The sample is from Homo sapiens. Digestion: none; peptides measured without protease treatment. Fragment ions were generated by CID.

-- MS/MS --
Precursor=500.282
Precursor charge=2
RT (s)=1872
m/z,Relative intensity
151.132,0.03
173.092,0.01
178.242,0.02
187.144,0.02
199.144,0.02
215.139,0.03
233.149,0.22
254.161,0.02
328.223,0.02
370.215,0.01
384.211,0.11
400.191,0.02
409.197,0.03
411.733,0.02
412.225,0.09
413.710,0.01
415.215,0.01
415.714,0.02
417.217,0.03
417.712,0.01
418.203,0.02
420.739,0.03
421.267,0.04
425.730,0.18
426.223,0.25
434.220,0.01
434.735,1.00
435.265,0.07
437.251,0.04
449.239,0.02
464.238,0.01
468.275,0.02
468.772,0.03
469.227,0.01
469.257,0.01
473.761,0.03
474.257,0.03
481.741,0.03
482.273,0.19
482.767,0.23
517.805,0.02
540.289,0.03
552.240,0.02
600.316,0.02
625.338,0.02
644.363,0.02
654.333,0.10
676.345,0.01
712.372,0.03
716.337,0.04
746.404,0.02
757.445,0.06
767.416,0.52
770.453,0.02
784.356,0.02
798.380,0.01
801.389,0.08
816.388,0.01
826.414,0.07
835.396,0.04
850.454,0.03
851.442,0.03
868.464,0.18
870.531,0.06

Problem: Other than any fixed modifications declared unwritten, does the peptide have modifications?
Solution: No, there is none to report.

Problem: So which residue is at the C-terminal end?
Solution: Leucine or isoleucine [L/I].

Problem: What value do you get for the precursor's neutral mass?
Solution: Using (m/z − 1.00728) × 2, the mass is 998.549 Da.

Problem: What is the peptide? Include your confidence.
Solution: RPTNANLTL (near certain)

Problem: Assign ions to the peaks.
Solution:
mz,ion
233.15,y2
746.40,y7
254.16,b2
540.29,b5
654.33,b6
767.42,b7
384.21,b7(2+)
868.46,b8
434.74,b8(2+)
215.14,y2-H2O
328.22,y3-H2O
850.45,b8-H2O
851.44,b8-NH3
425.73,b8-H2O(2+)
426.22,b8-NH3(2+)

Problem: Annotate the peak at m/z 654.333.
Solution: The peak at m/z 654.333 belongs to b6, i.e. the first 6 residues (RPTNAN), charge 1+.